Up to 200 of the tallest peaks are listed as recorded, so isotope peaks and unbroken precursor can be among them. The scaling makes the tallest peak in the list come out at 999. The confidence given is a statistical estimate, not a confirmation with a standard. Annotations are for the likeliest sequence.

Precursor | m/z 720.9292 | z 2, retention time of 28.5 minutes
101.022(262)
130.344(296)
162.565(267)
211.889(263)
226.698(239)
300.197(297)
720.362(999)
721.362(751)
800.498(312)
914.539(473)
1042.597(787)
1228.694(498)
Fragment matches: y10 (1042.60), y12 (1228.69), y9 (914.54), y8 (800.50)
Best match: VLSVQNGTAVLALR (90%)
Mods: none
Chemical formula: C63H113N19O19
Mass error: -1.5 ppm
Matched intensity: 38%
Organism: Eubacterium maltosivorans
Stretches of unproven order: V1-L2, S3-V4, G7-R14

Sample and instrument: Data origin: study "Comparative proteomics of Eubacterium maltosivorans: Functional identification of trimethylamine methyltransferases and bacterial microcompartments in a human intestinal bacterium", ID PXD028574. Origin (species): Eubacterium maltosivorans. Recorded for this sample: material: cells; medium: basal medium with 2.5 g/L peptone and 2.5 g/L yeast extract; treatment: betaine; dose: 20 mM; time: late exponential phase. Protease: trypsin. MS2 spectra: HCD, acquired on Orbitrap Exploris 480.